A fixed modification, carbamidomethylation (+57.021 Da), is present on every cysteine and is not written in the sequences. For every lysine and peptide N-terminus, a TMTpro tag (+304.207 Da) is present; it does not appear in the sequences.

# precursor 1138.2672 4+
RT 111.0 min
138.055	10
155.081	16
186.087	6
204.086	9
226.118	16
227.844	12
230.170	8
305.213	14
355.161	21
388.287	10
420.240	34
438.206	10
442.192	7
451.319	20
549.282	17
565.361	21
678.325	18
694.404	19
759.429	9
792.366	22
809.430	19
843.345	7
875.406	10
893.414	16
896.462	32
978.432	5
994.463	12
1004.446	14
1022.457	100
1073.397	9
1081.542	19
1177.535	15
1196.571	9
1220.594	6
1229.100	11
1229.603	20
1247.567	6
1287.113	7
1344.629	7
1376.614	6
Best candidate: NEENTEPGAESSENADDPNKDTSENADGQSDENK
Conf.: 60%
Observed mass: 4549.040 Da
Annotation:
138.055	10 ?
155.081	16 ?
186.087	6 ?
204.086	9 ?
226.118	16 internal PGA
227.844	12 ?
230.170	8 ?
305.213	14 tag ion
355.161	21 internal EPGA
388.287	10 ?
420.240	34 ?
438.206	10 ?
442.192	7 internal NTEP
451.319	20 y1
549.282	17 ?
565.361	21 y2
678.325	18 ?
694.404	19 y3
759.429	9 internal DPNK
792.366	22 ?
809.430	19 y4
843.345	7 ?
875.406	10 b5-NH3
893.414	16 ?
896.462	32 y5
978.432	5 ?
994.463	12 ?
1004.446	14 b6-NH3
1022.457	100 ?
1073.397	9 ?
1081.542	19 y7
1177.535	15 ?
1196.571	9 y8
1220.594	6 y17-NH3²⁺
1229.100	11 y17²⁺
1229.603	20 y17²⁺+i
1247.567	6 ?
1287.113	7 ?
1344.629	7 ?
1376.614	6 ?

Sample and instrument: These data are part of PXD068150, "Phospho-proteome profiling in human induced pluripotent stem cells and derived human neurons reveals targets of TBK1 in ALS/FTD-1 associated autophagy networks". Taxonomy: Homo sapiens. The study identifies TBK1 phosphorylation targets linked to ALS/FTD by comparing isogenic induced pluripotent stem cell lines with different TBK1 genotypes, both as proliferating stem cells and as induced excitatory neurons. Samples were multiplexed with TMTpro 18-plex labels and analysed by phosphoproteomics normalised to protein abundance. Recorded for this sample: method: TMTpro 18-plex, Orbitrap HCD MS2. The proteins underwent trypsin digestion. Tandem mass spectra were obtained by HCD.